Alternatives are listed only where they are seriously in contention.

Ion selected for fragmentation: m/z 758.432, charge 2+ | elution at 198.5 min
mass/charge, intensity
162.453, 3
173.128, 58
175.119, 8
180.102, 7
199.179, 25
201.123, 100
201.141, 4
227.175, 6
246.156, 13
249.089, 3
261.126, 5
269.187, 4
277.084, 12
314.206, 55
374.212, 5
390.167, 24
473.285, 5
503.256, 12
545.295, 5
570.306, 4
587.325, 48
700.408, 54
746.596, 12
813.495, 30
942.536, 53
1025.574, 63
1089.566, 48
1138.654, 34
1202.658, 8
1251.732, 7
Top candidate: TVLIM[Oxidation]ELINNIAR, 99%
Chemical formula: C66H118N18O20S | Calculated mass: 1514.8490 Da | Share of listed intensity explained: 95% | Cleavages seen: 10 of 12
Peak identities:
ion	m/z
a2	173.128
y1	175.119
LI-28 internal	199.179
b2	201.123
LI internal	227.175
y2	246.156
M[Oxidation]E-28 internal	249.089
IM[Oxidation] internal	261.126
M[Oxidation]E internal	277.084
b3	314.206
LIM[Oxidation] internal	374.212
IM[Oxidation]E internal	390.167
y4	473.285
LIM[Oxidation]E internal	503.256
y9^2	545.295
y5-17	570.306
y5	587.325
y6	700.408
y7	813.495
y8	942.536
b9-18	1025.574
y9	1089.566
y10-64	1138.654
y10	1202.658

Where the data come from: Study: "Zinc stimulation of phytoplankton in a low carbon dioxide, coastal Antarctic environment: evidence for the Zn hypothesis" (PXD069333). The sample: organism: marine phytoplankton community (marine metagenome); material: seawater particulate biomass on GFF filter; setting: coastal Antarctic surface ocean, shipboard incubation. Peptides were generated by digestion with trypsin. For these measurements the instrument was Orbitrap Fusion.